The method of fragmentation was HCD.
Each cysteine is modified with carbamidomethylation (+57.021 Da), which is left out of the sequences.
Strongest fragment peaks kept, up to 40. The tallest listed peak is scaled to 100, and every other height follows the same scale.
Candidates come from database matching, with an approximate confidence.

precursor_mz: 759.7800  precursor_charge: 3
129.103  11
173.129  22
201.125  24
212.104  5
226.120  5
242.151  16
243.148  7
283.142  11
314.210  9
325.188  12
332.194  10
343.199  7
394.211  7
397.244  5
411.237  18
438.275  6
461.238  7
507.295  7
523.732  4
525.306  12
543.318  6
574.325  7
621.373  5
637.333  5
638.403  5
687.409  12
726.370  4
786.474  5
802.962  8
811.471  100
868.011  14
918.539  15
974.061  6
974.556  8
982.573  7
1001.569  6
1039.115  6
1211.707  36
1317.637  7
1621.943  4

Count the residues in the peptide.
Its length is 21 residues.

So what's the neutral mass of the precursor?
2276.318 Da, calculated as (m/z − 1.00728) × 3.

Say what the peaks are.
129.103  y1-H2O
173.129  a2
201.125  b2
242.151  int(LQ)
243.148  int(NK)
283.142  int(PAN)
314.210  b3
325.188  int(LQT-H2O)
332.194  y3
343.199  int(LQT)
411.237  int(PANK)
461.238  y4
525.306  b5-H2O
543.318  b5
574.325  y5
621.373  int(PANKPL)
687.409  y6
786.474  y7
802.962  y15-NH3++
811.471  y15++
868.011  y16++
918.539  y17++
974.061  y18-NH3++
974.556  y18-NH3++ iso1
982.573  y18++
1001.569  y9
1039.115  y19++
1211.707  y11
1621.943  y15

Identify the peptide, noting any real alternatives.
SILQTIPANKPLSQVLLEGQK
ID confidence: 99%
Next best: none close

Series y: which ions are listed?
y3, y4, y5, y6, y7, y9, y11, y15, y16, y17, y18 and y19.

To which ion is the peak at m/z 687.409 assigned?
m/z 687.409 represents y6, namely the last 6 residues (LLEGQK), charge 1+.